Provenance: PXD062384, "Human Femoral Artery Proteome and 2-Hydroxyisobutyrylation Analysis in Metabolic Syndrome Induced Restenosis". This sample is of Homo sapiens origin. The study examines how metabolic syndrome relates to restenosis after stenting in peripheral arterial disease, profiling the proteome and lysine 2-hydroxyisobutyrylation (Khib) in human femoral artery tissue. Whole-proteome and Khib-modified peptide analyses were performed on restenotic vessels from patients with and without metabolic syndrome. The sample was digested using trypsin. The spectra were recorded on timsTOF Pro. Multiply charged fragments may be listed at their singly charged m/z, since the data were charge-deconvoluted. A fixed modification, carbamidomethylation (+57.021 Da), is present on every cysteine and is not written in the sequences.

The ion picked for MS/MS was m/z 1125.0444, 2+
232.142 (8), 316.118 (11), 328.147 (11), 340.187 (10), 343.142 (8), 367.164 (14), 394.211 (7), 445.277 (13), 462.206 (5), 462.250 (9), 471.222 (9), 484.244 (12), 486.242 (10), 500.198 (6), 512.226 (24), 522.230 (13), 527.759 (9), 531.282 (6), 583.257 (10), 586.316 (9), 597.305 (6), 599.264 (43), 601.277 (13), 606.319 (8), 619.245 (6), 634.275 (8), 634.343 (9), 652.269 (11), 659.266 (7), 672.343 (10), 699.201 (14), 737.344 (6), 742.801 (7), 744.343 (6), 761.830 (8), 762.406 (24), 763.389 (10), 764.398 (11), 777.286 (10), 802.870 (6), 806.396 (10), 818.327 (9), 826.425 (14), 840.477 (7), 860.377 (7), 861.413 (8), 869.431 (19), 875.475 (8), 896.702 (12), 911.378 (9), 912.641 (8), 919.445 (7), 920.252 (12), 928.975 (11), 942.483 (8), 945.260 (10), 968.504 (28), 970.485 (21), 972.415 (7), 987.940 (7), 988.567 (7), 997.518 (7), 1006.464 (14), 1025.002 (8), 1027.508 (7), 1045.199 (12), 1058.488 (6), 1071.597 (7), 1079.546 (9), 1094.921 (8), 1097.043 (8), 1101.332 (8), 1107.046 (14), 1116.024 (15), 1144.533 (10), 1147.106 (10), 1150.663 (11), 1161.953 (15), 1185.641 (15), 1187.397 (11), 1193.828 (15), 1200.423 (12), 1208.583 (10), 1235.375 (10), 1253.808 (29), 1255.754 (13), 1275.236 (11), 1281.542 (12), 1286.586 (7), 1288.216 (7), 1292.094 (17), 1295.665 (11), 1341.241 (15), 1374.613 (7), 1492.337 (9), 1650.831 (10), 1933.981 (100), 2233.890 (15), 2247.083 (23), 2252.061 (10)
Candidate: GEEPVSPGEDTYLLAGGWMLK [90%]
Modified residues: none; Mass error: +0.9 ppm; Backbone bonds with an ion: 7 of 20; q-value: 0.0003; Source protein: Hemicentin-2 (HMCN2, Q8NDA2); Residues: 2398-2418; Organism: Homo sapiens; Residues whose order the peaks leave open: G1-E3, P4-V5, P7-Y12, A15-G16, G17-K21
Fragment matches: b3 at 316.12; a5 at 484.24; internal PGEDT at 500.20; b5 at 512.23; b6 at 599.26; y5 at 634.34; y7 at 762.41; y16²⁺ at 869.43; y8 at 875.48; y9 at 988.57; precursor-H2O²⁺ at 1116.02; b13 at 1374.61; y15 at 1650.83; y18 at 1933.98